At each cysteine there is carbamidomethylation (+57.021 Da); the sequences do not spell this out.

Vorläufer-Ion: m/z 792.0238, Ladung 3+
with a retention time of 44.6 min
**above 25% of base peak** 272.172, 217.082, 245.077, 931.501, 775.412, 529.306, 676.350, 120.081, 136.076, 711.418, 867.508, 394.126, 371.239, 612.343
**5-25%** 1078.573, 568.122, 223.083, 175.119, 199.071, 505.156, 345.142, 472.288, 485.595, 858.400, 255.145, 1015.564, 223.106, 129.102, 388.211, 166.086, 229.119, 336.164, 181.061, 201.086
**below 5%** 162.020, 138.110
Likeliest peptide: DEYDDLAESEQFGVVM(+15.99)GTVPR selected as M+1 [almost certain]
Modified residues: oxidation on M16 | Monoisotopic mass: 2372.0478 Da | Intensity explained: 85% | Protein match: Protein diaphanous homolog 1 (DIAPH1, O60610) | Protein positions: 912-932 | Organism: Homo sapiens | Observed mass: 2373.050 Da (M+1 peak) | Residues whose order the peaks leave open: D1-E2, Y3-Q11, G13-V14
Assigned peaks: y2 at 272.172; a2 at 217.082; b2 at 245.077; y9 at 931.501; y7 at 775.412; y5 at 529.306; y6 at 676.350; F immonium at 120.081; Y immonium at 136.076; y7-CH4SO at 711.418; y9-CH4SO at 867.508; internal YDD at 394.126; y3 at 371.239; y6-CH4SO at 612.343; y10 at 1078.573; y1 at 175.119; b4-H2O at 505.156; internal SEQ at 345.142; y4 at 472.288; y2-NH3 at 255.145; y7²⁺ at 388.211; internal DL at 229.119; internal AE at 201.086

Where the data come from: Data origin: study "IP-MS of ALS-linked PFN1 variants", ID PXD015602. The analysed material came from Homo sapiens. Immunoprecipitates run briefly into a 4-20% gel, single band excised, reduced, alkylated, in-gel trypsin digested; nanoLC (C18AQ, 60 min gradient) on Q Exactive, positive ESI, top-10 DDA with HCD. The sample was digested using trypsin. Acquisition: HCD on Q Exactive.